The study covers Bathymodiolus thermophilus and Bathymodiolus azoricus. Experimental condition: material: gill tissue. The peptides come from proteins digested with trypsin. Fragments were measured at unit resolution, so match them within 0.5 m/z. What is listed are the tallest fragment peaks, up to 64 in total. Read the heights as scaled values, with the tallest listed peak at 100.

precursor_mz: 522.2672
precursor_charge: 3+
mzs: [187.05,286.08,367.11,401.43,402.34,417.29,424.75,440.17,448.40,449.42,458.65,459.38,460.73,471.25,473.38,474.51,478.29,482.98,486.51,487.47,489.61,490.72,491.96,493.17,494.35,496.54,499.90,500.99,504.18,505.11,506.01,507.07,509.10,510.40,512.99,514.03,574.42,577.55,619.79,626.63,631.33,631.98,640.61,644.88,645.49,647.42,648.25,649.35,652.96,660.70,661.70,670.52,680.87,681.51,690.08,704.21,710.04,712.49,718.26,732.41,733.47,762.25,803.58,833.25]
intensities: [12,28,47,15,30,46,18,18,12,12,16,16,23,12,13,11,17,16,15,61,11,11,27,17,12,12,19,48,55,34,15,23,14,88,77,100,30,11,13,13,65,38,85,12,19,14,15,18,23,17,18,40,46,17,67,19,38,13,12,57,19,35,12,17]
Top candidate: DAVYAEIASANEALK 99%
PTMs: none
Calculated monoisotopic mass: 1563.7781 Da
Precursor mass error: +1.1 ppm
Explained intensity: 36%
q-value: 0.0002
Observed mass: 1563.780 Da
Order taken from the database: D1-A2, Y4-E6, N11-L14
Ions assigned: [(187.05, "b2"), (286.08, "b3"), (367.11, "y7^2"), (402.34, "y8^2"), (417.29, "b8^2"), (460.73, "b9^2"), (487.47, "b10-H2O^2"), (496.54, "b10^2"), (574.42, "y5"), (640.61, "y12^2"), (645.49, "y6"), (649.35, "b6"), (690.08, "y13^2"), (710.04, "b14^2"), (732.41, "y7"), (733.47, "y7 13C"), (762.25, "b7"), (803.58, "y8")]